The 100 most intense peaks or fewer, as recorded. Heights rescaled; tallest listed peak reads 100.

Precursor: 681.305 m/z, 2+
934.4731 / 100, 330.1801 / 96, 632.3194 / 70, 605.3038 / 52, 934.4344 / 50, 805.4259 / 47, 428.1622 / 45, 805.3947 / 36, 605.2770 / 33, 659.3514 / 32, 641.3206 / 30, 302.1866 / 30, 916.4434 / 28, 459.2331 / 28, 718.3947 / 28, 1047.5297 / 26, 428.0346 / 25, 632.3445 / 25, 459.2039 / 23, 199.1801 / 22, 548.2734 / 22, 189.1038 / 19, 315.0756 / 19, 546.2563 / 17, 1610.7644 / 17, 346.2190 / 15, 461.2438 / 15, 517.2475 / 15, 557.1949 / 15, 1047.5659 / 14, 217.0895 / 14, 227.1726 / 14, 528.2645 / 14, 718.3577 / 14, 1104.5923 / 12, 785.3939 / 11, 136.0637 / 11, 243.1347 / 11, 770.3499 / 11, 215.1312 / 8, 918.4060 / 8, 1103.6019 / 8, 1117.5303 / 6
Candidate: S[Phospho]FLESLGSDQAK
ID confidence: very strong
Other candidates: none close
Chemical formula: C55H89N14O24P; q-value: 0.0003; Source protein: Chaperone protein HtpG (htpG, P0A6Z5); Position in protein: 104-115; Taxon: Escherichia coli; Precursor neutral mass: 1360.595 Da; Order not shown by the fragments: S1-F2, D9-K12
Assignments:
- 243.1347: internal LE
- 315.0756: b2
- 330.1801: b3-H3PO4
- 428.1622: b3
- 461.2438: y4
- 546.2563: b5-H3PO4
- 548.2734: y5
- 557.1949: b4
- 605.2770: y6
- 632.3194: precursor-H3PO4^2
- 659.3514: b6-H3PO4
- 718.3577: y7
- 805.3947: y8
- 916.4434: y9-H2O
- 918.4060: b9-H3PO4
- 934.4344: y9
- 1047.5297: y10
- 1117.5303: b11-H3PO4

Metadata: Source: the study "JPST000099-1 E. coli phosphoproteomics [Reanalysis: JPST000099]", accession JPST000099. Taxonomy: Escherichia coli. The sample: extract: phosphopeptide enrichment. The enzyme used for digestion was trypsin. Spectra were acquired on TripleTOF 5600.